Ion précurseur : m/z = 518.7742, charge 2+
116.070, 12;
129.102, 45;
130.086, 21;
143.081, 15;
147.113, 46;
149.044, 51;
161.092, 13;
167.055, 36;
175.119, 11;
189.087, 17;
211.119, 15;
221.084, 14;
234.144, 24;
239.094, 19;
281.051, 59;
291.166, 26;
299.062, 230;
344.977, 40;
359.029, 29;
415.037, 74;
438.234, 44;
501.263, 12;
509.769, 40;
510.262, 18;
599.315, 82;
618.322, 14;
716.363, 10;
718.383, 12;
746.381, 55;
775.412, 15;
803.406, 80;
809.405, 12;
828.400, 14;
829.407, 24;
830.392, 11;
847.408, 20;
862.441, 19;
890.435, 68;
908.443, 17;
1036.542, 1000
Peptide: AREIEFGSK 0.99
PTMs: none | Elemental formula: C45H73N13O15 | Monoisotopic mass: 1035.5349 Da | Bonds covered: 5 of 8 | Measured neutral mass: 1035.534 Da | Order not shown by the fragments: A1-R2, E3-E5
Explained peaks: {"1036.542": "precursor", "599.315": "b5", "803.406": "b7", "890.435": "b8", "746.381": "b6", "147.113": "y1", "129.102": "y1-H2O", "438.234": "y4", "509.769": "precursor-H2O²⁺", "291.166": "y3", "234.144": "y2", "130.086": "y1-NH3", "862.441": "a8", "510.262": "precursor-NH3²⁺", "775.412": "a7", "211.119": "b2-NH3", "718.383": "a6", "809.405": "y7"}

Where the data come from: The sample originates from Drosophila melanogaster. The study identifies proteins that bind Vha68-3 in Drosophila S2 cells. HA-tagged Vha68-3 was expressed and immunoprecipitated with anti-HA beads, and bound proteins were identified by label-free LC-MS/MS and compared with a control immunoprecipitation. HA-tag immunoprecipitation from transfected S2 cells; SDS-PAGE, in-gel trypsin digestion, StageTip desalting; Easy-nLC 1200 C18 nanoLC, Orbitrap Fusion Lumos DDA with HCD; label-free quantification. The sample: strain: S2 cell line; material: cells; extract: anti-HA immunoprecipitate, in-gel digest. Digestion protease: trypsin. Acquired on Orbitrap Fusion Lumos. Multiply charged fragments may be listed at their singly charged m/z, since the data were charge-deconvoluted.